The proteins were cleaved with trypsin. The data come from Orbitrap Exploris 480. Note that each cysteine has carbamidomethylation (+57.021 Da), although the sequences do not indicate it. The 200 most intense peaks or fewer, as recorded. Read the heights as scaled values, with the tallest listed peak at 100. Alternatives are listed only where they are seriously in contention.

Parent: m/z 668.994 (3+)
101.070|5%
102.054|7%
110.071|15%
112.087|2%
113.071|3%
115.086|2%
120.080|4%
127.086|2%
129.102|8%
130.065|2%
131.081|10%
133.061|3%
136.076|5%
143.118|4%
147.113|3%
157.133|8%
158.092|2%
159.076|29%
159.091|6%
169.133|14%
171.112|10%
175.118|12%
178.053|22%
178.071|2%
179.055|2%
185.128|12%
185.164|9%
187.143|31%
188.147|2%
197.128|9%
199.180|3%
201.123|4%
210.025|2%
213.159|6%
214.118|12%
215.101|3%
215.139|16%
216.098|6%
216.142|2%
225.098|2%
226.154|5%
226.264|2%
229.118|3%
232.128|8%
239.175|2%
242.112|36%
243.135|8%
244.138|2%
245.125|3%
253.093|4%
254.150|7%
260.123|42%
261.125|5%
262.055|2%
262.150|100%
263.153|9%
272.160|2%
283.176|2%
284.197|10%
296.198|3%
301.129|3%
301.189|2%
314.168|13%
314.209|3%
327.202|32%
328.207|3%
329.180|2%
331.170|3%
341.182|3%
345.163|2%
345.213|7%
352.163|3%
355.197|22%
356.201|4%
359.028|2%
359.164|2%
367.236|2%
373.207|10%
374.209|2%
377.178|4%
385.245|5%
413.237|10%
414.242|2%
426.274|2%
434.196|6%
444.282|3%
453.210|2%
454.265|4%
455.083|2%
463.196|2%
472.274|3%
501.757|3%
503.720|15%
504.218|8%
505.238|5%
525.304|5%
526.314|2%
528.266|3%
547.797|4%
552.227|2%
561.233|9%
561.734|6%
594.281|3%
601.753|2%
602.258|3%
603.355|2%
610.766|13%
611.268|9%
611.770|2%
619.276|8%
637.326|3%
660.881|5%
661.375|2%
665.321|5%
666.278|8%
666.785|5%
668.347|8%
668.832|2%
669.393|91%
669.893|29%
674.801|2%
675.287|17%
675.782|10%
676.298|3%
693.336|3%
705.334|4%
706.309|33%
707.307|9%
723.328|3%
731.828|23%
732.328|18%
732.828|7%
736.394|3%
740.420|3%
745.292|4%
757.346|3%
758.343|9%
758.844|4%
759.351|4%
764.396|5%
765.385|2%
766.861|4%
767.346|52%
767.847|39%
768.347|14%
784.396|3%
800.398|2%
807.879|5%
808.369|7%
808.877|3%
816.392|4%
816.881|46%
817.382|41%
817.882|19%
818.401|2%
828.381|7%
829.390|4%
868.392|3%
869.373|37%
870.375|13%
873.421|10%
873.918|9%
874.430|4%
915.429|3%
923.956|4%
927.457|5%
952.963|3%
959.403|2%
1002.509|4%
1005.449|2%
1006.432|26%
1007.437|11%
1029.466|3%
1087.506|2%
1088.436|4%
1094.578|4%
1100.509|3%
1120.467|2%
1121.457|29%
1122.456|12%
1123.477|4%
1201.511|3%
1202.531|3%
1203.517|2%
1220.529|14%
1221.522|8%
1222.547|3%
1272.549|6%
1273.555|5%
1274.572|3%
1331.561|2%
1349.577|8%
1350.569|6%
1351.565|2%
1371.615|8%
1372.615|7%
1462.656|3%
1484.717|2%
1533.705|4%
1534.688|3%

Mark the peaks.
y1 175.118 | y2 262.150 | y3 377.178 | y4 434.196 | y5 505.238 | y6 619.276 | y7 706.309 | y8 869.373 | y9 1006.432 | y9++ 503.720 | y10 1121.457 | y10++ 561.233 | y11 1220.529 | y11++ 610.766 | y12 1349.577 | y12++ 675.287 | y13 1462.656 | y13++ 731.828 | y14++ 767.346 | y15++ 816.881 | y16++ 873.421 | y17++ 923.956 | b2 159.076 | b3 260.123 | b4 373.207 | b5 472.274 | y1-NH3 158.092 | y2-H2O 244.138 | y2-NH3 245.125 | y3-H2O 359.164 | y10-H2O++ 552.227 | y12-H2O 1331.561 | y12-H2O++ 666.278 | y14-H2O++ 758.343 | y15-H2O++ 807.879 | y15-NH3++ 808.369 | y17-NH3++ 915.429 | b3-H2O 242.112 | b4-H2O 355.197 | b5-H2O 454.265 | b6-H2O 525.304 | a2 131.081 | a3 232.128 | a4 345.213 | a5 444.282 | internal VA-CO 143.118 | internal AL-CO 157.133 | internal VA 171.112 | internal AL 185.128 | internal IV-CO 185.164 | internal TI-CO 187.143 | internal TI-H2O 197.128 | internal EV-CO 201.123 | internal IV 213.159 | internal VD 215.101 | internal TI 215.139 | internal DH-CO 225.098 | internal EV 229.118 | internal LE 243.135 | internal DH 253.093 | internal GTI-H2O 254.150 | internal GTI 272.160 | internal IVA 284.197 | internal TIV-H2O 296.198 | internal HY 301.129 | internal ALE 314.168 | internal TIV 314.209 | internal VDH 352.163 | internal TIVA 385.245 | internal VALE 413.237 | immonium E 102.054 | immonium H 110.071 | immonium R-NH3 112.087 | immonium Y 136.076 | internal TI-CO isotope 188.147 | internal TI isotope 216.142 | b3 isotope 261.125 | y2 isotope 263.153 | b4-H2O isotope 356.201 | b4 isotope 374.209 | internal VALE isotope 414.242 | y9++ isotope 504.218 | y10++ isotope 561.734 | y11++ isotope 611.268 | y11++ 2nd isotope 611.770 | y12-H2O++ isotope 666.785 | y12++ isotope 675.782 | y7 isotope 707.307 | y13++ isotope 732.328 | y13++ 2nd isotope 732.828 | y14-H2O++ isotope 758.844 | y14-H2O++ 2nd isotope 759.351 | y14++ isotope 767.847 | y14++ 2nd isotope 768.347 | y15-NH3++ isotope 808.877 | y15++ isotope 817.382 | y15++ 2nd isotope 817.882 | y8 isotope 870.375 | y16++ isotope 873.918 | y9 isotope 1007.437 | y10 isotope 1122.456 | y11 isotope 1221.522 | y12 isotope 1350.569 | y12 2nd isotope 1351.565

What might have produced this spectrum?
TGTIVALEVDHYSNAGN[+0.9840]SR
Estimated probability: 99%

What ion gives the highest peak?
m/z 262.150 is assigned as y2, that is, the last 2 residues (SR), charge 1+.

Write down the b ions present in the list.
b2, b3, b4 and b5.